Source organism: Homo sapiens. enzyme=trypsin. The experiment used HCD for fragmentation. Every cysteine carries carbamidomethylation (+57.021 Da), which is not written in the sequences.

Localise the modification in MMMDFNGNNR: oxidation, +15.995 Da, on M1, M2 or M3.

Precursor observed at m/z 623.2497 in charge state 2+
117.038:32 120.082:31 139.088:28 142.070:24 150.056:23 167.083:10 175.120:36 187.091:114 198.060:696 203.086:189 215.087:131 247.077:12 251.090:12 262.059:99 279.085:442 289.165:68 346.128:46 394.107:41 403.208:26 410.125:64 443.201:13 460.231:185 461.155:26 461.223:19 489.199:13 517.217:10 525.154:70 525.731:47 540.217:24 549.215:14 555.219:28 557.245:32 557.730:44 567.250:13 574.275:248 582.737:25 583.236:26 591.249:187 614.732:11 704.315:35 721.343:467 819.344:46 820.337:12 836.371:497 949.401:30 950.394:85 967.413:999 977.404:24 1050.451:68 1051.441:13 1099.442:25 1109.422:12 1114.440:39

The peptide is MM[+15.9949]MDFNGNNR; the site is M2. Modification at M2 explains y9²⁺ at 557.730 and y9 at 1114.440; modification at M1 does not. b2 at 279.085 and y8 at 967.413 will fit M2 but will not fit M3.

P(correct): 0.98
Fragment annotation: 175.120: y1, 289.165: y2, 403.208: y3, 460.231: y4, 574.275: y5, 721.343: y6, 836.371: y7, 967.413: y8, 1114.440: y9, 557.730: y9²⁺, 279.085: b2, 410.125: b3, 525.154: b4, 443.201: y4-NH3, 557.245: y5-NH3, 704.315: y6-NH3, 819.344: y7-NH3, 949.401: y8-H2O, 950.394: y8-NH3, 1050.451: y9-CH4SO, 525.731: y9-CH4SO²⁺, 549.215: y9-NH3²⁺, 215.087: b2-CH4SO, 346.128: b3-CH4SO, 461.155: b4-CH4SO, 251.090: a2, 591.249: prec-CH4SO²⁺, 614.732: prec-NH3²⁺, 247.077: MD internal, 120.082: imm. F